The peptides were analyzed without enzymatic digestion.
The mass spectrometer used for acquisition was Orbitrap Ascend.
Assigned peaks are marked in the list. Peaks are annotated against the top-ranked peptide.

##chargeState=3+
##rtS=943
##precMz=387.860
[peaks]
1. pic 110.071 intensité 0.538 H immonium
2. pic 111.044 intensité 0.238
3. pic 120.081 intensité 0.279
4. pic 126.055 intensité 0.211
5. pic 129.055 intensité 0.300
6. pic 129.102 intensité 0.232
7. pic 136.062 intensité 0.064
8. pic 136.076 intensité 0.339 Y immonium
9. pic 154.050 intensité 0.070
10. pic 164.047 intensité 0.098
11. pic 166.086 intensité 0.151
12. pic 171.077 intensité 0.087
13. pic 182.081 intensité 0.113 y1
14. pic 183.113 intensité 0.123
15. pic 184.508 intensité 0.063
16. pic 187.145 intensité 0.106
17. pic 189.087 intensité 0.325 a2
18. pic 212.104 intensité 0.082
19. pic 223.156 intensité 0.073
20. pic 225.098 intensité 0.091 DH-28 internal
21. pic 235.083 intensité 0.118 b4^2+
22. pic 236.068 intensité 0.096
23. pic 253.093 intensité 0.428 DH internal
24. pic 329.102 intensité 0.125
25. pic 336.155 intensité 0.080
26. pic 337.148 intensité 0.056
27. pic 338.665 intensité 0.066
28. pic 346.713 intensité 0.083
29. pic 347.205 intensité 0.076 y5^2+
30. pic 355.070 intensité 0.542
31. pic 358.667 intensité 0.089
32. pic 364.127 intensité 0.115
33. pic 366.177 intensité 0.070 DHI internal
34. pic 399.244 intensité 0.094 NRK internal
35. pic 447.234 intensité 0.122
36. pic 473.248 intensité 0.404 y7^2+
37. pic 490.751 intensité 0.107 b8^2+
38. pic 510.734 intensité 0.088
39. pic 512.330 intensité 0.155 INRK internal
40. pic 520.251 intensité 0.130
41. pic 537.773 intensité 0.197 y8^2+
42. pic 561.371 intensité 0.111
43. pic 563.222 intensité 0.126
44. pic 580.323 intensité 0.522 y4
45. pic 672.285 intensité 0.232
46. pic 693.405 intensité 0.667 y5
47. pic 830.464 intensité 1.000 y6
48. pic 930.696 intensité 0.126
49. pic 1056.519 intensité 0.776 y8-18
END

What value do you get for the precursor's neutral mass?
M = (m/z − 1.00728) × 3 = 1160.558 Da.

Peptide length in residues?
Number of residues: 9.

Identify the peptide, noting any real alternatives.
SEDHINRKY (very strong, 99%)

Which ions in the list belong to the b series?
b4 and b8.

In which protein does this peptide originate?
Pleckstrin homology domain-containing family A member 5 (PLEKHA5, Q9HAU0), residues 226 to 234.

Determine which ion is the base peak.
It is y6 at m/z 830.464: the last 6 residues (HINRKY), charge 1+.